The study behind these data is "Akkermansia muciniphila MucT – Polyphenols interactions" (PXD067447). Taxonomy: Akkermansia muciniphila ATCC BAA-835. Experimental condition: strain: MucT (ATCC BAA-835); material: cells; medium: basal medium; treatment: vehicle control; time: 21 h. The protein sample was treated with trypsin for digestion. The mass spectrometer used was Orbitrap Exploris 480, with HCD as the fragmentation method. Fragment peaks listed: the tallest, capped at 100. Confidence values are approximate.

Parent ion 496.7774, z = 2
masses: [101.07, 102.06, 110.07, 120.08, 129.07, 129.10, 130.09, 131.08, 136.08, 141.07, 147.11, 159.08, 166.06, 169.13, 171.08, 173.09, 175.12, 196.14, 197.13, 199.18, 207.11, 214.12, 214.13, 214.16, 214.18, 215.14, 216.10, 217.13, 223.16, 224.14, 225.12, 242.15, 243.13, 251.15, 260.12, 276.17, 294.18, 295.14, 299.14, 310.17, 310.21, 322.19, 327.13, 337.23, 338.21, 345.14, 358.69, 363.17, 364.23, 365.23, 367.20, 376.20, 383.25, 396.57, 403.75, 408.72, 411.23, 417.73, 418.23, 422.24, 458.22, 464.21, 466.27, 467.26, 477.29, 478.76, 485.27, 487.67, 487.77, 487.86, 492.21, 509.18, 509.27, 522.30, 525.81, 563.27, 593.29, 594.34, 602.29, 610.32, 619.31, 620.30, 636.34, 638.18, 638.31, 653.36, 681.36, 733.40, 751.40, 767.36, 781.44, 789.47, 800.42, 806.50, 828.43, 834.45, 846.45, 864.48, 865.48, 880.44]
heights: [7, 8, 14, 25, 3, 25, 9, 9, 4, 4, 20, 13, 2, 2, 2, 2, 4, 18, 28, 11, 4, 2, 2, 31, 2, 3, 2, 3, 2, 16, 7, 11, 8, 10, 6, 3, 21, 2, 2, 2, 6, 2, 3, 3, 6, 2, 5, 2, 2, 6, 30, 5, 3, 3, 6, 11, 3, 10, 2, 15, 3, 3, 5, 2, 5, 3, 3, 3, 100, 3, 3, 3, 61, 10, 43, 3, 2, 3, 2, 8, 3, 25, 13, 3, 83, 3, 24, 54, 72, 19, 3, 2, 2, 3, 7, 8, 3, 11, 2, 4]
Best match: QLIESGAFK - 90%
Formula: C45H73N11O14 | Calculated monoisotopic mass: 991.5338 Da | Error: +6.4 ppm | Matched intensity: 58% | Protein match: starch synthase (Amuc_1869, B2UN72) | Taxon: Akkermansia muciniphila | Precursor neutral mass: 991.540 Da
Ions assigned: 147.11: y(1)+ +K | 294.18: y(2)+ +F | 422.24: y(4)+ +GA | 509.27: y(5)+ +S | 638.31: y(6)+ +E | 751.40: y(7)+ +I | 376.20: y(7)++ | 864.48: y(8)+ +L | 242.15: b(2)+ +QL | 129.10: y(1)-H2O+ | 130.09: y(1)-NH3+ | 276.17: y(2)-H2O+ | 620.30: y(6)-H2O+ | 224.14: b(2)-H2O+ | 225.12: b(2)-NH3+ | 337.23: b(3)-H2O+ | 338.21: b(3)-NH3+ | 466.27: b(4)-H2O+ | 467.26: b(4)-NH3+ | 610.32: b(6)-H2O+ | 681.36: b(7)-H2O+ | 828.43: b(8)-H2O+ | 101.07: a(1)+ | 214.16: a(2)+ | 487.77: prec-H2O++ | 129.07: internal GA | 215.14: internal IE-CO | 216.10: internal SGA | 243.13: internal IE | 345.14: internal ESGA | 363.17: internal SGAF | 102.06: E immonium | 120.08: F immonium